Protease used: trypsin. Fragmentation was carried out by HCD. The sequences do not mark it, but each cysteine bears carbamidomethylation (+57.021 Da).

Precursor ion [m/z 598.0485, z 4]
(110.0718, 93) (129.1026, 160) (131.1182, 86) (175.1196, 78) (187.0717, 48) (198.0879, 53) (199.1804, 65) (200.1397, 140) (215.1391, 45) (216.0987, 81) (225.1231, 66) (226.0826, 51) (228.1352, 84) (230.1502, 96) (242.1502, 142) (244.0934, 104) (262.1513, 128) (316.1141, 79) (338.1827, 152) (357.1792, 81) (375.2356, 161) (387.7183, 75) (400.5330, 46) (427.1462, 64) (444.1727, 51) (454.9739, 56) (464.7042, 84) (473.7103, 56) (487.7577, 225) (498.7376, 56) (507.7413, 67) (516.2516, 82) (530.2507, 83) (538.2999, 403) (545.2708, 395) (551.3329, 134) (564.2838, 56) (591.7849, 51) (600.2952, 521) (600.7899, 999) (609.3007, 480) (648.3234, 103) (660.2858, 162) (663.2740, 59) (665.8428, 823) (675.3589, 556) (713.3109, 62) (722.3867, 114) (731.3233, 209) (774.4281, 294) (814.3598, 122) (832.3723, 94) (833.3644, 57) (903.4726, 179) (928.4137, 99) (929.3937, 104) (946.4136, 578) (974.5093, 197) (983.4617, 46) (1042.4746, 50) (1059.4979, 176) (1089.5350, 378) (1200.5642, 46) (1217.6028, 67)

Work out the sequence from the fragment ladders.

The 4+ precursor ion, m/z 598.0485, has neutral mass 2388.165 Da.

Here is the y series, read from the C-terminus and starting from water plus a proton (19.018):
y1 175.1196: +156.1018 = R
y2 262.1513: +87.0317 = S
y3 375.2356: +113.0843 = L/I
y4 538.2999: +163.0643 = Y
y5 675.3589: +137.0590 = H
y6 774.4281: +99.0692 = V
y7 903.4726: +129.0445 = E
y8 974.5093: +71.0367 = A
y9 1089.5350: +115.0257 = D
y10 1217.6028: +128.0678 = Q
Last y ion to whole peptide (MH+): 1171.57 = a stretch that the mass alone does not identify

For the b series, read from the N-terminus and start from a proton (1.007):
b2 230.1502: +229.1429 = a gap, perhaps K + T
b ion 660.2858: +430.1356 = a stretch that the mass alone does not identify
b ion 731.3233: +71.0375 = A
b ion 832.3723: +101.0490 = T
b ion 946.4136: +114.0413 = N
b ion 1059.4979: +113.0843 = L/I

The complement of y 1217.6028 lies 113.08 from b 1059.4979: L/I

These singly charged ions give only part of the sequence: [gap 229.1429][gap 430.1356]ATNLLQDAEVHYLSR. Leu and Ile weigh the same, so both are written L.

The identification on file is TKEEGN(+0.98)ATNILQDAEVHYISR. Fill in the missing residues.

229.1429: TK, 229.143 by calculation
430.1356: EEGN(+0.98), 430.134 by calculation
Total: 2388.156 Da calculated, 2388.165 Da from the precursor.

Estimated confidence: 99%
Labelled peaks:
110.0718  imm(H)
175.1196  y1
187.0717  EG internal
198.0879  TN-H2O internal
200.1397  NI-CO internal
216.0987  TN internal
228.1352  NI internal
230.1502  b2
242.1502  LQ internal
244.0934  QD internal
262.1513  y2
316.1141  EEG internal
338.1827  y5²⁺
357.1792  LQD internal
375.2356  y3
387.7183  y6²⁺
444.1727  QDAE internal
464.7042  b9-H2O²⁺
473.7103  b9²⁺
487.7577  y8²⁺
530.2507  b10²⁺
538.2999  y4
545.2708  y9²⁺
600.2952  y10-H2O²⁺
600.7899  y10-NH3²⁺
609.3007  y10²⁺
660.2858  b6
665.8428  y11²⁺
675.3589  y5
713.3109  b7-H2O
722.3867  y12²⁺
731.3233  b7
774.4281  y6
814.3598  b8-H2O
832.3723  b8
903.4726  y7
929.3937  b9-NH3
946.4136  b9
974.5093  y8
1042.4746  b10-NH3
1059.4979  b10
1089.5350  y9
1200.5642  y10-NH3
1217.6028  y10